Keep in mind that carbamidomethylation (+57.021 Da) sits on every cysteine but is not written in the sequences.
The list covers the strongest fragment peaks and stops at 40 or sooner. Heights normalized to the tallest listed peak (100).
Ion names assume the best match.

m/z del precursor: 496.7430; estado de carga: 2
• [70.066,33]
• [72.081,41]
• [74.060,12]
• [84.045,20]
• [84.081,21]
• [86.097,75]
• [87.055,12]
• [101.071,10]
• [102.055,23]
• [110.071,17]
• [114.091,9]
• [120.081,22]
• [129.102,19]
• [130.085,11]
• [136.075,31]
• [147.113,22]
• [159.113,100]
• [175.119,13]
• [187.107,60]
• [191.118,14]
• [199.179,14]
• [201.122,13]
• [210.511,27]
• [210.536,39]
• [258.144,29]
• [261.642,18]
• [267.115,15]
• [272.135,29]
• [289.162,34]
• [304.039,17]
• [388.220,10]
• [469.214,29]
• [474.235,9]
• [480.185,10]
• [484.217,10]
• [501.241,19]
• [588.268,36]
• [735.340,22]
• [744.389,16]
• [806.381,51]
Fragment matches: 175.119 [y1] | 289.162 [y2] | 501.241 [y4] | 588.268 [y5] | 735.340 [y6] | 806.381 [y7] | 187.107 [b2] | 258.144 [b3] | 272.135 [y2-NH3] | 484.217 [y4-NH3] | 474.235 [b5-H2O] | 159.113 [a2] | 70.066 [immonium P] | 72.081 [immonium V] | 87.055 [immonium N] | 120.081 [immonium F]
Hits:
1. SVAFSPDNR, almost certain
Molecular formula: C42H65N13O15
Error: -0.9 ppm
Bonds covered: 6 of 8
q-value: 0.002
From protein: Guanine nucleotide-binding protein (TGME49_216880, A0A125YYS0)
Taxon: Toxoplasma gondii
Neutral mass: 991.471 Da
Cleavage: one end was not made by the enzyme
Order not fixed by the main ion series: S1-V2, P6-D7

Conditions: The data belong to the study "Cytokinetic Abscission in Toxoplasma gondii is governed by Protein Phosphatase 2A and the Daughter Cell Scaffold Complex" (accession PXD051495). organism=Toxoplasma gondii. Parasite lysates immunoprecipitated with anti-Ty or anti-myc on protein A beads; iST kit (IP) or urea/trypsin in-solution digestion (input); nanoLC C18 90 min gradient, Q Exactive HF, data-dependent HCD. Digestion protease: trypsin. Instrument = Q Exactive HF.